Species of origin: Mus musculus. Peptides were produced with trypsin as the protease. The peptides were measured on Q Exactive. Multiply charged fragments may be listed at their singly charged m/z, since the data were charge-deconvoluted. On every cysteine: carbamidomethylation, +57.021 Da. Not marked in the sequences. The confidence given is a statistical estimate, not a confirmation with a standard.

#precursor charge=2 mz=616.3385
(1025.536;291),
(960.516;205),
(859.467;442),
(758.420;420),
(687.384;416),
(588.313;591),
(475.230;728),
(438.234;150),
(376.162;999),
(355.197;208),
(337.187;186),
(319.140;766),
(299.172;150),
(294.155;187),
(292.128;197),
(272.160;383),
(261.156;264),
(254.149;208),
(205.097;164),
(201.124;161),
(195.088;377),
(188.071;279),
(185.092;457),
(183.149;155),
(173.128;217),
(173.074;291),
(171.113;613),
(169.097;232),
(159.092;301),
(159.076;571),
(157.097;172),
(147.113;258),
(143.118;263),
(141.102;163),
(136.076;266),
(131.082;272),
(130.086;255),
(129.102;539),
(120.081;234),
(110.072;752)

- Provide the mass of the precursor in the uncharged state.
  Take the m/z, subtract 1.00728, multiply what remains by 2, and you get 1230.662 Da.

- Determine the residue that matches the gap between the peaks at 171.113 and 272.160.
  A residue mass of 101.048, that of threonine (T), matches the observed gap of 101.047.

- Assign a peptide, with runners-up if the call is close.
  LGTTTAVIVGHY
Confidence in the match: very strong
Competing matches: none

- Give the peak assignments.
  y2 = 319.140; y3 = 376.162; y4 = 475.230; y5 = 588.313; y6 = 687.384; y7 = 758.420; y8 = 859.467; y9 = 960.516; b2 = 171.113; b3 = 272.160; b3-H2O = 254.149; b4-H2O = 355.197; a2 = 143.118; int(VG-CO) = 129.102; int(GT-CO) = 131.082; int(VG) = 157.097; int(GT) = 159.076; int(GH) = 195.088; int(VGH) = 294.155; imm H = 110.072; imm Y = 136.076

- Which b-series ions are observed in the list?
  b2 and b3.

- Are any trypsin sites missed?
  None were missed.

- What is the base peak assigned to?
  At m/z 376.162: y3, corresponding to the last 3 residues (GHY), charge 1+.